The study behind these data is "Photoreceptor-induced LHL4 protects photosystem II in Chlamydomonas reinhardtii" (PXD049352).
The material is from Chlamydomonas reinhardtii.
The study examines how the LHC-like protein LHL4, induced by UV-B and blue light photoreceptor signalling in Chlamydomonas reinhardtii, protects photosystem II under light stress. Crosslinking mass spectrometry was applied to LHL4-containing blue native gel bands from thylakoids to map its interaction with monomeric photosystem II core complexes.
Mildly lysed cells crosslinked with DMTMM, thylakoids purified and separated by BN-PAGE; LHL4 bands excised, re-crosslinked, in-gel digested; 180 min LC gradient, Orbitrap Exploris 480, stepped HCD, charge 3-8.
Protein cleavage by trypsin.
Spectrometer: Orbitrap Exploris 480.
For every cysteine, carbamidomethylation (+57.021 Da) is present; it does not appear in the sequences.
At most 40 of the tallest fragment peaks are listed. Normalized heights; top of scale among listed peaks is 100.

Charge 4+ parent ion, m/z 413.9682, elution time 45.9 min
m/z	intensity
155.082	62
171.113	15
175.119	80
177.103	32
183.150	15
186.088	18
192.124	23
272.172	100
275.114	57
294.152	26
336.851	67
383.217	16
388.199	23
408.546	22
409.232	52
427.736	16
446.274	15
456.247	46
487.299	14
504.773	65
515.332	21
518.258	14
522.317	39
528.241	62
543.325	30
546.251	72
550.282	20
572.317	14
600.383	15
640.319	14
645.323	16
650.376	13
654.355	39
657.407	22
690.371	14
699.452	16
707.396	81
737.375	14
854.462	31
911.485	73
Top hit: KASDGSVPGFGQLHPR
Probability: 99%
Close rivals: none
Modifications: none
Explained intensity: 67%
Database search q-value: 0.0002
Taxon: Chlamydomonas reinhardtii
Precursor neutral mass: 1651.844 Da
Order not shown by the fragments: K1-S6
Explained peaks: 155.08 is int PG, 175.12 is y_1, 186.09 is int GQ, 272.17 is y_2, 336.85 is y_9 3+, 409.23 is y_3, 427.74 is y_7 2+, 456.25 is y_8 2+, 504.77 is y_9 2+, 518.26 is a_6, 522.32 is y_4, 528.24 is b_6-H2O, 546.25 is b_6, 645.32 is b_7, 650.38 is y_5, 690.37 is y_6-NH3, 707.40 is y_6, 854.46 is y_7, 911.49 is y_8